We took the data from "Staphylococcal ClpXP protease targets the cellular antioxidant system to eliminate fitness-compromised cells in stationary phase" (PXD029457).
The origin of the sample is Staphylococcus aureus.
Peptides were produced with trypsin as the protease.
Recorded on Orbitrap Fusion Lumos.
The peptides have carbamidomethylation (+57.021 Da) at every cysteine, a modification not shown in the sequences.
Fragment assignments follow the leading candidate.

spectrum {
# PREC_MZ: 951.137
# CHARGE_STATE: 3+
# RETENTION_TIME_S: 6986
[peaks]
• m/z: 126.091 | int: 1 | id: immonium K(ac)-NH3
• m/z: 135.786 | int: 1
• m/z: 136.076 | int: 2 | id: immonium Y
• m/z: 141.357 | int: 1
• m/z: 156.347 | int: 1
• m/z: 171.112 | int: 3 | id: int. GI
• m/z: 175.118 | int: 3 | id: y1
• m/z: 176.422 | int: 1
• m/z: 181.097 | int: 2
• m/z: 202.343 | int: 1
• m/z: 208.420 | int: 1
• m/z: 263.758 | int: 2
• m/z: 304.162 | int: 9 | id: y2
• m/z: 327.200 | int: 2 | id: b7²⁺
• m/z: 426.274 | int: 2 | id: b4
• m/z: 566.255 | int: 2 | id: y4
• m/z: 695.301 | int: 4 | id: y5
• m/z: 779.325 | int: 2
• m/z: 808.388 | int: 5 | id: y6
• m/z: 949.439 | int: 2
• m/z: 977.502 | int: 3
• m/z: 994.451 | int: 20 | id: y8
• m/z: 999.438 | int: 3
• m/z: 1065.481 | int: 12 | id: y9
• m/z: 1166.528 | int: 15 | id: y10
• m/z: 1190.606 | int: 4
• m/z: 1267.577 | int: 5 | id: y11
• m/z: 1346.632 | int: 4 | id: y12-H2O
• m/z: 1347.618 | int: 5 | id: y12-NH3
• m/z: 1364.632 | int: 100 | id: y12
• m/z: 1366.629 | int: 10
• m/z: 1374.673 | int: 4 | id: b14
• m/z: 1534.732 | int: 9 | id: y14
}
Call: GVVK(ac)GIGGYGNCIGIPTTAGEIEFDER
How sure: leaning, 75%
Alternative assignments: (ac)-GVVKGIGGYGNCIGIPTTAGEIEFDER, doubtful, 15%
Positional isomers that this scan does not fully resolve.
From protein: Phosphoribosylformylglycinamidine synthase subunit PurL (purL, P65900); Protein positions: 153-179